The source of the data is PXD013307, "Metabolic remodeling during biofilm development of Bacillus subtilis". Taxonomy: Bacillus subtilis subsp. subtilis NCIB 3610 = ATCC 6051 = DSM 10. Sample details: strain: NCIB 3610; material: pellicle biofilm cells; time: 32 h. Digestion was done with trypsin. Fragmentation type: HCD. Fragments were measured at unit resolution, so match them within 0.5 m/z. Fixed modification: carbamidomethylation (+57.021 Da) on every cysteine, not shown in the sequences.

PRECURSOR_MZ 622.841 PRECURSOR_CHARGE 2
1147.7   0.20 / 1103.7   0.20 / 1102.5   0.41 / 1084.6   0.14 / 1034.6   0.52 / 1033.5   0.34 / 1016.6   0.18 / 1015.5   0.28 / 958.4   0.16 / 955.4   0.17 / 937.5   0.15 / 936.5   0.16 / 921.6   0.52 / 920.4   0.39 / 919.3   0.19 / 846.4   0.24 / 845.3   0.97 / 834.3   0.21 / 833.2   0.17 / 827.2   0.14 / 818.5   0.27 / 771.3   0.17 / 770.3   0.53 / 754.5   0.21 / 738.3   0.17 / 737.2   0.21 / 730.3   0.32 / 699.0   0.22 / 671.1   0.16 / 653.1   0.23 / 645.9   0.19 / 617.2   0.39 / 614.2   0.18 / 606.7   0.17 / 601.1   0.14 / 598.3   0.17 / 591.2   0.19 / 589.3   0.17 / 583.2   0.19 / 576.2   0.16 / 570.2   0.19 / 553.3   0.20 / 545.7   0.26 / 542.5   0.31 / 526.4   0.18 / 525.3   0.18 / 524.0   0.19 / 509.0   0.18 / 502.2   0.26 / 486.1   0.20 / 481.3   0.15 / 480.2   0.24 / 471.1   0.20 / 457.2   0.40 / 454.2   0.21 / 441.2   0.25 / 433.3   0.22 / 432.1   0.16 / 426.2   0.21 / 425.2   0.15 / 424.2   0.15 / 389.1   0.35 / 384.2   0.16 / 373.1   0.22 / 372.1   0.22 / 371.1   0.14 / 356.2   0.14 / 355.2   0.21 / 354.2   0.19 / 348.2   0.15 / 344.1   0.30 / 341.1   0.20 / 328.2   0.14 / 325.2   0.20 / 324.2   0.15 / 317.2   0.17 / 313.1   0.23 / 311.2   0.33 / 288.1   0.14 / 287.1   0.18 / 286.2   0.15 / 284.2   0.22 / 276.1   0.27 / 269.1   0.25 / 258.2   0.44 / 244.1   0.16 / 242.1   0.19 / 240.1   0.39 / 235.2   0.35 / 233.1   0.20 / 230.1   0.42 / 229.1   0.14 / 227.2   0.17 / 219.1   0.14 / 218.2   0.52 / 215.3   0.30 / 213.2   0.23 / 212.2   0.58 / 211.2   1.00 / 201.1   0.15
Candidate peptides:
#1 AASGIDIDLIEK, 0.99
Formula: C54H93N13O20
From protein: Putative uncharacterized protein YvcB (yvcB, O06966)
Measured neutral mass: 1243.667 Da
Stretches of unproven order: E11-K12
Fragment annotation:
230.1 b(3)
269.1 b(4)-18
276.1 y(2)
287.1 b(4)
371.1 y(3)-18
372.1 a(5) or y(3)-17
389.1 y(3)
502.2 y(4)
617.2 y(5)
730.3 y(6)
845.3 y(7)
846.4 y(7) iso1
958.4 y(8)
1015.5 y(9)
1016.6 y(9) iso1
1102.5 y(10)
1103.7 y(10) iso1